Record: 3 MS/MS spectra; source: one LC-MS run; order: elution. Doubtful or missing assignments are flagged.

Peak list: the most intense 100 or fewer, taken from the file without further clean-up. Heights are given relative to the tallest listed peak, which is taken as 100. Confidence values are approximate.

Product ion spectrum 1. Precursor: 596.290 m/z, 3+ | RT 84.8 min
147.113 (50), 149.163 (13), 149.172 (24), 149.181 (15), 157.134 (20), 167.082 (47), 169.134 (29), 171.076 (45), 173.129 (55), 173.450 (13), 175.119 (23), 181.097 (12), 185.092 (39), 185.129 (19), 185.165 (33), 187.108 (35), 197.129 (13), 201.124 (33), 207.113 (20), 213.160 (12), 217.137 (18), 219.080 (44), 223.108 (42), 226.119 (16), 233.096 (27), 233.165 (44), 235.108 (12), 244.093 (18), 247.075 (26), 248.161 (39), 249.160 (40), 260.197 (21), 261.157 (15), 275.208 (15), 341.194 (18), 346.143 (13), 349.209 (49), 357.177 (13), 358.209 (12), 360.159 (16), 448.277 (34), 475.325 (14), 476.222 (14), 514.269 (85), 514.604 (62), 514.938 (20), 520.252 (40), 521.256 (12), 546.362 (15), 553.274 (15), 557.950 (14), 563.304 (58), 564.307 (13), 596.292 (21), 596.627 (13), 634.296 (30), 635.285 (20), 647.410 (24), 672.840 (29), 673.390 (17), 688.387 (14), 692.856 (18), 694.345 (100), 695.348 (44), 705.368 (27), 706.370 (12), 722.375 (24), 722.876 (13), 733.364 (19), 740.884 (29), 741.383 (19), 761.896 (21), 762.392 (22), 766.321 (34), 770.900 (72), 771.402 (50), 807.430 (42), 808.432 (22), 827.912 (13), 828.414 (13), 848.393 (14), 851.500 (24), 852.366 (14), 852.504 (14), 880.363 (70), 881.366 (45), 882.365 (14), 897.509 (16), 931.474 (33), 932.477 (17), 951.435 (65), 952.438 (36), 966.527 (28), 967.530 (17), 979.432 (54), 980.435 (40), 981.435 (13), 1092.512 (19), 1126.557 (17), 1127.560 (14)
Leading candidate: MDTRFN(+0.98)GGVIMDVTTK isolated at M+1
Conf.: 0.90
Alternatives: n/a
Assignments:
694.345,y6+
880.363,b8+
951.435,a9+
563.304,y5+
979.432,b9+
147.113,y1+
349.209,y3+
881.366,b8+ iso1
219.080,a2+
695.348,y6+ iso1
807.430,y7+
980.435,b9+ iso1
520.252,internal DTRF
248.161,y2+
952.438,a9+ iso1
448.277,y4+
766.321,b6+
247.075,b2+
808.432,y7+ iso1
1092.512,b10+
360.159,internal IMD
852.366,a8+
882.365,b8+ iso2
828.414,y15++ iso1
827.912,y15++
981.435,b9+ iso2
564.307,y5+ iso1
346.143,internal MDV
521.256,internal DTRF iso1

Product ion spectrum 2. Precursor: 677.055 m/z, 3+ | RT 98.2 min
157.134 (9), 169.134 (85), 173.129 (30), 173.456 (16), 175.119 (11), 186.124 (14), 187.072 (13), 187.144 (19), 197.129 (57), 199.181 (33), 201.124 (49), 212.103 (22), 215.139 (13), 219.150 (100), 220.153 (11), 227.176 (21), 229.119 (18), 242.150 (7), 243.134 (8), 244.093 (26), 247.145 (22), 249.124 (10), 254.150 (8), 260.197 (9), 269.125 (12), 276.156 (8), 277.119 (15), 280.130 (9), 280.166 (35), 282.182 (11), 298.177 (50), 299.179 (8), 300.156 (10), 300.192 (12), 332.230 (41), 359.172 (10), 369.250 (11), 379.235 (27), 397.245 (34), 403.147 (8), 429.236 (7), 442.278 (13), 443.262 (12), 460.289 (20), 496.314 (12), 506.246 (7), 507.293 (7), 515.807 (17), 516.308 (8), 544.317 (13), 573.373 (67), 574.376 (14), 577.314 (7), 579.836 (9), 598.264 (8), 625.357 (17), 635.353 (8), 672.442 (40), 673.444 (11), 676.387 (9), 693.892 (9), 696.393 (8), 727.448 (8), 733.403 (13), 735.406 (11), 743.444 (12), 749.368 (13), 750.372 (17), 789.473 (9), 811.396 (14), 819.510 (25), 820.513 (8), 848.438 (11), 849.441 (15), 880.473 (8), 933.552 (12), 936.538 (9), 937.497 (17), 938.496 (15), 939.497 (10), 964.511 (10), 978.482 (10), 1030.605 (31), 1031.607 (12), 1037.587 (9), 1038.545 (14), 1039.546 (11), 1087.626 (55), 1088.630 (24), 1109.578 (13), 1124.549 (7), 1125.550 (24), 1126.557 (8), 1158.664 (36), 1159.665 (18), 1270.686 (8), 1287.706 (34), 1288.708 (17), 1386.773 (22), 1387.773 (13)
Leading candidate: FVPVTVVEAGPNFVLQKK(+57.02)
Conf.: 0.45
Alternatives: FVPVTVVEAGPNFVLQK(+57.02)K (confidence 0.30)
Assignments (top candidate):
219.150,a2+
573.373,y4+
1087.626,y9+
298.177,internal PVT
332.230,y2+
672.442,y5+
1158.664,y10+
280.166,internal PVT-H2O
397.245,internal VPVT
1287.706,y11+
1030.605,y8+
819.510,y6+
1088.630,y9+ iso1
1386.773,y12+
247.145,b2+
460.289,y3+
1159.665,y10+ iso1
625.357,internal PVTVVE
515.807,y8++
1288.708,y11+ iso1
186.124,y1-H2O+
574.376,y4+ iso1
442.278,y3-H2O+
544.317,b5+
1387.773,y12+ iso1
269.125,internal GPN
443.262,b4+
496.314,internal PVTVV
1031.607,y8+ iso1
933.552,y7+
300.192,internal VTV
282.182,internal VTV-H2O
673.444,y5+ iso1
220.153,a2+ iso1
300.156,internal VEA
359.172,internal PNF
579.836,y10++
693.892,y12++
820.513,y6+ iso1
299.179,internal PVT iso1
516.308,y8++ iso1
635.353,y11-H2O++
1270.686,y11-NH3+
429.236,internal TVVE
507.293,y8-NH3++

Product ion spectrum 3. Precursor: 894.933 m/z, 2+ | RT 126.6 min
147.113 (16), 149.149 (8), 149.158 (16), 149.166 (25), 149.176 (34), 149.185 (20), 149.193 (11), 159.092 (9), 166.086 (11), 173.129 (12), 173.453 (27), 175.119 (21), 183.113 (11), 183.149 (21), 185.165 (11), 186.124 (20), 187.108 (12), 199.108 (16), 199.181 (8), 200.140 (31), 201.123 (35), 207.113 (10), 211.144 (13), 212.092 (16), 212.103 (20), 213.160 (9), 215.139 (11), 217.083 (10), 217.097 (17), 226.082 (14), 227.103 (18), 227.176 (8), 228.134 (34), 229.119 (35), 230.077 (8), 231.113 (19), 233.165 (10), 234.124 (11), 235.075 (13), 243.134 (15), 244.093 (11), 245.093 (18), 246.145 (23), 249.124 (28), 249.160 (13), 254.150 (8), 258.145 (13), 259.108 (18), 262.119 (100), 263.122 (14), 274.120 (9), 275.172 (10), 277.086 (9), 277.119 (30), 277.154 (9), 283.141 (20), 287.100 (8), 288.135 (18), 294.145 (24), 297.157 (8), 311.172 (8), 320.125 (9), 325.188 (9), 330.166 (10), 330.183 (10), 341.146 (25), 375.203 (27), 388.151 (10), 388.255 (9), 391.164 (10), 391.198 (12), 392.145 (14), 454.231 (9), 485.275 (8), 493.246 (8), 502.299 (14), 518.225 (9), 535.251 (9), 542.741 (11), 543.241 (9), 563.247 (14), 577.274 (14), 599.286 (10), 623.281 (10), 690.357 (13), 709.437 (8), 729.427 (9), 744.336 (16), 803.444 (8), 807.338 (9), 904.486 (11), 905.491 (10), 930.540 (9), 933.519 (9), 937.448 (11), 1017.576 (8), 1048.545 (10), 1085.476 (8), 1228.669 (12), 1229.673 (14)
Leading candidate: FNIYGDNISIEFENL isolated at M+1
Conf.: 0.65
Alternatives: n/a
Assignments:
262.119,b2+
229.119,y2-NH3+
228.134,y2-H2O+
375.203,b3+
246.145,y2+
245.093,b2-NH3+
577.274,b5-H2O+
263.122,b2+ iso1
937.448,b8+
234.124,a2+
807.338,b7-NH3+

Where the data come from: The sample comes from Fusobacterium nucleatum subsp. nucleatum ATCC 23726. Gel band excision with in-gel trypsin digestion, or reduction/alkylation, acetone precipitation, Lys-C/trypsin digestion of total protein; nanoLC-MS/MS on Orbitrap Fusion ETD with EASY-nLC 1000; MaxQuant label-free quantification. Sample conditions: strain: ATCC 23726; material: cells; genome: NZ_CP028109.1. Enzyme: trypsin. Recorded with HCD fragmentation (instrument: Orbitrap Fusion).